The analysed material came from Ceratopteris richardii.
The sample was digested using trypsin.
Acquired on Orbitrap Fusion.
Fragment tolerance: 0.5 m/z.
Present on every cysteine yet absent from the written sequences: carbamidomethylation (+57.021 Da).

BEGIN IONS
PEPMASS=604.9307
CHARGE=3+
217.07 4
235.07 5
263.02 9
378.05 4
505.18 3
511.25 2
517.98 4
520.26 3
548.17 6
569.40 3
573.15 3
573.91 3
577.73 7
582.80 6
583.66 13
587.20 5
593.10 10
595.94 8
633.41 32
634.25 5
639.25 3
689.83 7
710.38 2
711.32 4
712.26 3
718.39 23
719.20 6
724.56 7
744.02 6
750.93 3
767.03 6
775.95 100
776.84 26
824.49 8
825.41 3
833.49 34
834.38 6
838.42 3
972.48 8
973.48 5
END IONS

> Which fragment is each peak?
a2: 235.07
b2: 263.02
b3: 378.05
b5: 548.17
y9++: 582.80
y10++: 633.41
y11++: 689.83
y12++: 718.39
y13++: 775.95
y14-H2O++: 824.49
y14++: 833.49

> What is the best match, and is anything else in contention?
FDDGLTESQM[Oxidation]LEHM[Oxidation]K (confidence 0.99)

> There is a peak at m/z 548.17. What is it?
The identity of the m/z 548.17 peak is b5: the first 5 residues (FDDGL), charge 1+.

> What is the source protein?
Glycine cleavage system P protein (KP509_33G048300, A0A8T2QQG9), residues 118 to 132.